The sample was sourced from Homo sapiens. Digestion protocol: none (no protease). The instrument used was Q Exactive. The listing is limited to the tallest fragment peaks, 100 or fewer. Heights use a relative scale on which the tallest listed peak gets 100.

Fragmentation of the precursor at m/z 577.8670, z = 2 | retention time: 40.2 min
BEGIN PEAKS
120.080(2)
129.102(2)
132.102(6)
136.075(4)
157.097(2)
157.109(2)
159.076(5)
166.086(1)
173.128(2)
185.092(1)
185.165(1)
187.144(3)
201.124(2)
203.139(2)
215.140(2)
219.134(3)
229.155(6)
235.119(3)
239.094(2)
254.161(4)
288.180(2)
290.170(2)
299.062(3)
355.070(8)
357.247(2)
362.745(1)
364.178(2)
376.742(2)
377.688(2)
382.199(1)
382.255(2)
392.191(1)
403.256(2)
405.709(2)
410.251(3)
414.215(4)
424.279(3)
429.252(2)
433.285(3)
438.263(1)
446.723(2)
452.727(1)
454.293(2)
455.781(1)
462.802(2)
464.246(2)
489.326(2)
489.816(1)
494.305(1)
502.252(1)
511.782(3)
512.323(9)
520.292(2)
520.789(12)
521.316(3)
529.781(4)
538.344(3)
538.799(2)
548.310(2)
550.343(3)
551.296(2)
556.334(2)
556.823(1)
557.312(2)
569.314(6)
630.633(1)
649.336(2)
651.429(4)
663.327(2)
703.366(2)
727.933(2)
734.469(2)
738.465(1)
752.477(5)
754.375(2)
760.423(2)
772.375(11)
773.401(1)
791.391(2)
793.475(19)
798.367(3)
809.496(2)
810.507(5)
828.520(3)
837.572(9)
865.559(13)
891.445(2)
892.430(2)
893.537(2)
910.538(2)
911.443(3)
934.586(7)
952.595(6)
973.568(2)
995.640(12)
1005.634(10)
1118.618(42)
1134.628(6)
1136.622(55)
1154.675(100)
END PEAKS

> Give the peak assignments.
mz,ion
132.102,y1+
203.139,y2+
290.170,y3+
403.256,y4+
254.161,b2+
410.251,b4+
538.344,b5+
651.429,b6+
752.477,b7+
376.742,b7++
865.559,b8+
433.285,b8++
952.595,b9+
512.323,b10++
521.316,b5-NH3+
734.469,b7-H2O+
424.279,b8-H2O++
934.586,b9-H2O+
382.255,a4+
837.572,a8+

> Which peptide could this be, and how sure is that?
RPGVKLTLSAL
ID confidence: confident, 99%

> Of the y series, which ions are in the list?
y1, y2, y3 and y4.